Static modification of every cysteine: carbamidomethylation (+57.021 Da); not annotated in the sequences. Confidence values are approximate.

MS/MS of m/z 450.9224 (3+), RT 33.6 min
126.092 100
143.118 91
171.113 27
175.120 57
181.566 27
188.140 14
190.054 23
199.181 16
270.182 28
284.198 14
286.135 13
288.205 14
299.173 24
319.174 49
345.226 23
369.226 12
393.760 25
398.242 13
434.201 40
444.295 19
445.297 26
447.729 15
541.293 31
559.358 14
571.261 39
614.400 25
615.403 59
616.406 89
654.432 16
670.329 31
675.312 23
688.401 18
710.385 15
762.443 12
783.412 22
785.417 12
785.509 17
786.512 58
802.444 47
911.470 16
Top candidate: GIVK(+42.01)QIVHDSGR
Confidence: very strong, 99%
Chemical formula: C58H99N19O18 | Calculated mass: 1349.7415 Da | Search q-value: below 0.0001 | Protein: Large ribosomal subunit protein uL2B (RPL2B, P0CX46) | Organism: Saccharomyces cerevisiae | Residues whose order the peaks leave open: G1-I2, S10-G11
Annotation: 175.120 [y_1], 319.174 [y_3], 434.201 [y_4], 571.261 [y_5], 286.135 [y_5(2+)], 670.329 [y_6], 783.412 [y_7], 911.470 [y_8], 541.293 [y_9(2+)], 171.113 [b_2], 270.182 [b_3], 447.729 [y_8-17(2+)], 143.118 [a_2], 398.242 [internal-VK(+42.01)Q], 126.092 [imm. K(ac)-17]

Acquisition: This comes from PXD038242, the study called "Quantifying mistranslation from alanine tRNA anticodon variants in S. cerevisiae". The sample is from Saccharomyces cerevisiae. Sample conditions: material: cells; medium: medium lacking leucine and uracil. The digest was prepared with trypsin. Instrument: Orbitrap Eclipse, HCD.